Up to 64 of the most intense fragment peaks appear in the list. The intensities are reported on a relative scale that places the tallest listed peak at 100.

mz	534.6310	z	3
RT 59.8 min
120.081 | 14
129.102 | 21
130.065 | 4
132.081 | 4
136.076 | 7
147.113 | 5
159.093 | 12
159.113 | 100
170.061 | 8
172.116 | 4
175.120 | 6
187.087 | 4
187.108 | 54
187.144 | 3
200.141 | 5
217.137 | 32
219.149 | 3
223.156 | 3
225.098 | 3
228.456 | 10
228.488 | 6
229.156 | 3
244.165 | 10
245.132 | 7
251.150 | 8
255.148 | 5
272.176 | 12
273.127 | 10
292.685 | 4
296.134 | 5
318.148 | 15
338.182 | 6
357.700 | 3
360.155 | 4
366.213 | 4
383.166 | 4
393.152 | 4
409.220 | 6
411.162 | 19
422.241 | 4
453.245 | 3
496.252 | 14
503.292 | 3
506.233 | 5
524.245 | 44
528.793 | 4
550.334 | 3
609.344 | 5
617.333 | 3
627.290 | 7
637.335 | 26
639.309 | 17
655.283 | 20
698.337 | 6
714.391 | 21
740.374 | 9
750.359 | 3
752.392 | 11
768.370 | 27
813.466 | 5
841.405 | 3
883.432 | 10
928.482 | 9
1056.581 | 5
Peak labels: 175.120 = y1 +R, 503.292 = y4 +SQL, 617.333 = y5 +N, 714.391 = y6 +P, 357.700 = y6^2, 813.466 = y7 +V, 928.482 = y8 +D, 1056.581 = y9 +K, 528.793 = y9^2, 272.176 = a2, 120.081 = imm(F), 159.093 = imm(W)
Best candidate: WIFVKDVPNSQLR
Confidence: 0.90
PTMs: none
Calculated monoisotopic mass: 1600.8726 Da
Mass error: -0.9 ppm
Matched intensity: 14%
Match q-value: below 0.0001
Protein's organism: Homo sapiens
Observed mass: 1600.871 Da
Order not shown by the fragments: W1-V4, S10-L12

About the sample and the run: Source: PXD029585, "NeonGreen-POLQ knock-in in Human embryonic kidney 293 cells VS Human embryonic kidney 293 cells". The biological material was derived from Homo sapiens. Conditions of this sample: strain: HEK-293T; material: nuclear extract; extract: mNeonGreen-Trap immunoprecipitation. Enzymatic digestion was performed using trypsin. Run on Orbitrap Exploris 480, fragmented with HCD.